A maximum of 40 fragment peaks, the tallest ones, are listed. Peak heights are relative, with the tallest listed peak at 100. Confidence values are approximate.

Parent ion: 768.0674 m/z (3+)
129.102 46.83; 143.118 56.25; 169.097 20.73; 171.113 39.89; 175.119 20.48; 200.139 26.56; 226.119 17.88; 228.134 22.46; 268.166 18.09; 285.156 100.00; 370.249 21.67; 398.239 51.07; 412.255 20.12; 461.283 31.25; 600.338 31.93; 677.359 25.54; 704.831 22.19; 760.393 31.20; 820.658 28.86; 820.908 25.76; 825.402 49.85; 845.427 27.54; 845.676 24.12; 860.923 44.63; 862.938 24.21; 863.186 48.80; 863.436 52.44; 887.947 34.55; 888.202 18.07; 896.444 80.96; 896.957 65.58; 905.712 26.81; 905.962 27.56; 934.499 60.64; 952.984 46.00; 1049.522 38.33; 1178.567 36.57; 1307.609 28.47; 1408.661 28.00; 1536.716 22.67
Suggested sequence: AVNLLAALGATEEDGSLTDTGKR
Confidence in the match: high, 99%
Modified residues: none
Calculated monoisotopic mass: 2301.1812 Da
Matched intensity: 59%
Protein match: Helicase ATP-dependent domain protein (Amuc_1633, B2UM09)
Protein positions: 403-425
Measured neutral mass: 2301.180 Da
Residues the ladder does not order: A1-V2, G9-A10, G15-L17, T18-D19, T20-K22
Ions assigned:
143.12 → a(2)
171.11 → b(2)
175.12 → y(1)
200.14 → int(NL-CO)
228.13 → int(NL)
285.16 → b(3)
398.24 → b(4)
412.26 → int(NLLA)
461.28 → y(4)
677.36 → y(6)
704.83 → y(13)^2
825.40 → y(16)^2
860.92 → y(17)^2
896.44 → y(18)^2
934.50 → y(9)
952.98 → y(19)^2
1049.52 → y(10)
1178.57 → y(11)
1307.61 → y(12)
1408.66 → y(13)
1536.72 → y(15)

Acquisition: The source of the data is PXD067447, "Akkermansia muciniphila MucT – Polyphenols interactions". Organism of origin: Akkermansia muciniphila ATCC BAA-835. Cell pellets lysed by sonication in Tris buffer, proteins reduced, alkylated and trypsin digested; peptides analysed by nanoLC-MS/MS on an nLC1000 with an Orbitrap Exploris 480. The sample: strain: MucT (ATCC BAA-835); material: cells; medium: basal medium; treatment: vehicle control; time: 12 h. Proteins were digested with trypsin. Spectra were recorded on Orbitrap Exploris 480 using HCD fragmentation.